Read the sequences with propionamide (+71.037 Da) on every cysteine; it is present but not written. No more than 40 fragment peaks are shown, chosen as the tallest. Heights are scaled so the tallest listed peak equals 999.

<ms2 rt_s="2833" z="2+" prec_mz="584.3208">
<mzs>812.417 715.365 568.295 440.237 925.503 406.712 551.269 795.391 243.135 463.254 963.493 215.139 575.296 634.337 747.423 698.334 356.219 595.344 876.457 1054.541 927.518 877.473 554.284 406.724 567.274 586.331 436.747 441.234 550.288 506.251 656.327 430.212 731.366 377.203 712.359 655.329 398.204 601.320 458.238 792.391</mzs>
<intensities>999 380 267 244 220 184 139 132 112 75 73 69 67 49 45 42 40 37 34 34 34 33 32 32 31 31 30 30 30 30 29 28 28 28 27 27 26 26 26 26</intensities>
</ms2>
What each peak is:
440.24: y4
568.30: y5 +Q
715.37: y6 +F
812.42: y7 +P
406.71: y7^2
925.50: y8 +L
463.25: y8^2
1054.54: y9 +E
243.14: b2 +LE
356.22: b3 +L
551.27: y5-NH3
698.33: y6-NH3
795.39: y7-NH3
215.14: a2
430.21: PFQG internal
Shortlist:
* LELPFQGAHR (confidence 99%)
Share of listed intensity explained: 78%; Bonds covered: 6 of 9; From protein: Myelin-associated glycoprotein (MAG, P20916); Protein positions: 499-508; Protein's organism: Homo sapiens; Measured neutral mass: 1166.627 Da; Specificity: one end was not made by the enzyme; Order not fixed by the main ion series: G7-R10

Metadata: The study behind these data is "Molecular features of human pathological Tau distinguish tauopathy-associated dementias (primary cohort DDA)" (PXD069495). Organism of origin: Homo sapiens. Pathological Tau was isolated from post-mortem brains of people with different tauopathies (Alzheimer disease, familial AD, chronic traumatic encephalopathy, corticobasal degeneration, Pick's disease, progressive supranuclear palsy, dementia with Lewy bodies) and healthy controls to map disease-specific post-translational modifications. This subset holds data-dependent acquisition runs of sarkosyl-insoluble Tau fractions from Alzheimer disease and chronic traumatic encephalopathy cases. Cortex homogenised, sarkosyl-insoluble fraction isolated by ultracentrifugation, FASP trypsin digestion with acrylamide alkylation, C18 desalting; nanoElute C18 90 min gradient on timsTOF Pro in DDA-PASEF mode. Cleavage enzyme: trypsin. The instrument in this experiment was timsTOF Pro.